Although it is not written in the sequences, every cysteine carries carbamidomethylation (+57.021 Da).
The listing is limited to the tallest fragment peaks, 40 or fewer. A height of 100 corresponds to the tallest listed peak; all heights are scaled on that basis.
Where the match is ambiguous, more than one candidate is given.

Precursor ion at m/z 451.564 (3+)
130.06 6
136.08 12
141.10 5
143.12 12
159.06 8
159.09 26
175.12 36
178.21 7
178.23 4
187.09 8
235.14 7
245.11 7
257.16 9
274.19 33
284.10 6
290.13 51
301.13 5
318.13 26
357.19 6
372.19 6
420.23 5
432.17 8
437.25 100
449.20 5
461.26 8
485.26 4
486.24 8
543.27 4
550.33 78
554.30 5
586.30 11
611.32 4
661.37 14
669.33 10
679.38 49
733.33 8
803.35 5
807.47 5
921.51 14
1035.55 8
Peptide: MWNK[GG]ELYVR
Certainty: very high
Modifications: a diglycine remnant of ubiquitin on K4
Formula: C61H93N17O16S
Matched intensity: 80%
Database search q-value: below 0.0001
Protein match: Ubiquitin carboxyl-terminal hydrolase 24 (USP24, Q9UPU5)
Position in protein: 1761-1769
Residues whose order the peaks leave open: none
Explained peaks: Y immonium 136.08, W immonium 159.09, y1+ 175.12, y2-NH3+ 257.16, y2+ 274.19, a2+ 290.13, int(WN) 301.13, b2+ 318.13, int(NK[GG]) 357.19, int(K[GG]E) 372.19, y3-NH3+ 420.23, b3+ 432.17, y3+ 437.25, y6++ 461.26, int(WNK[GG]) 543.27, y4+ 550.33, y8++ 611.32, y5-H2O+ 661.37, y5+ 679.38, b5+ 803.35, y6+ 921.51, y7+ 1035.55

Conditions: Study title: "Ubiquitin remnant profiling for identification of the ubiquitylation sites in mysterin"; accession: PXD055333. In terms of species, the sample is from Homo sapiens. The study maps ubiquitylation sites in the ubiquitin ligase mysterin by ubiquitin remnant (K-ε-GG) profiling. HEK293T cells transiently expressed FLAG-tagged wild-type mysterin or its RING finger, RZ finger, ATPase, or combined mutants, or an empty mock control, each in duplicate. Experimental condition: strain: HEK293T; material: cells; extract: K-ε-GG ubiquitin remnant peptide enrichment. The protease used was trypsin. The instrument in this experiment was Orbitrap Fusion Lumos; ions were fragmented by HCD.